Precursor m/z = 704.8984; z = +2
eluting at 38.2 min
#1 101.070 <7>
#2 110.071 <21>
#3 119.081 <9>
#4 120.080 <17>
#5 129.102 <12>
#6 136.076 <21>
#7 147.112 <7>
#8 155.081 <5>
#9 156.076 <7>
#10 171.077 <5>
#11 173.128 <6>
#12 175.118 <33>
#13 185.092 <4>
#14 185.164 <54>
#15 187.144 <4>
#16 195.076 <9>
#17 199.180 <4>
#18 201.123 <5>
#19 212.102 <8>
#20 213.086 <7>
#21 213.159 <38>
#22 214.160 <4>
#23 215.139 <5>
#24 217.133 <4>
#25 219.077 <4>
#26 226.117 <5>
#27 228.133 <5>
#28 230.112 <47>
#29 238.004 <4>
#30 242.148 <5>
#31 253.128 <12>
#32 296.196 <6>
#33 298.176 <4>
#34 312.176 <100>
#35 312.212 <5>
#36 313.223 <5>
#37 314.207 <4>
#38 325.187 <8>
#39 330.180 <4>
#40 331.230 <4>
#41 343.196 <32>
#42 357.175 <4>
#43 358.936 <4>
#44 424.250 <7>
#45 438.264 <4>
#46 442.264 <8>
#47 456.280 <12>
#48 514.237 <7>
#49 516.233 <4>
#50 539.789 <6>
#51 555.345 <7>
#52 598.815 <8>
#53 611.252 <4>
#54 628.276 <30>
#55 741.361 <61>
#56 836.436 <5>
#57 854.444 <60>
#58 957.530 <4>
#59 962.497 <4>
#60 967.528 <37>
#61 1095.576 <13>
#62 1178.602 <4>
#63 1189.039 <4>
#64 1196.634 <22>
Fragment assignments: 312.176 [y2], 741.361 [y6], 854.444 [y7], 185.164 [a2], 230.112 [int TQ], 213.159 [b2], 967.528 [y8], 175.118 [y1], 343.196 [int LTQ], 628.276 [y5], 1196.634 [y10], 110.071 [immonium H], 1095.576 [y9], 456.280 [int LTQL], 598.815 [y10++], 212.102 [int TQ-H2O], 442.264 [b4], 325.187 [int LTQ-H2O], 555.345 [b5], 514.237 [y4], 424.250 [b4-H2O], 101.070 [immonium Q], 539.789 [y9-NH3++], 296.196 [b3-H2O], 215.139 [int LT], 836.436 [y7-H2O], 228.133 [int LN], 242.148 [int QL], 611.252 [y5-NH3], 314.207 [b3], 214.160 [b2 isotope], 187.144 [int LT-CO]
Shortlist: {"VLTQLILNSDHR": "very high, 99%"}
Error: -0.8 ppm
Backbone bonds with an ion: 9 of 11

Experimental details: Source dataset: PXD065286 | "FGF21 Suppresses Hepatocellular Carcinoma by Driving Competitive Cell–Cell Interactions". The sample was sourced from Canis lupus familiaris. Experimental condition: strain: MDCK; material: cells; genotype: FLAG-tagged ASK1 stable expression with tetracycline-inducible Scrib shRNA; extract: biotin switch, anti-FLAG immunoprecipitation of ASK1, trypsin digest. The protease here was trypsin. Instrument | Q Exactive.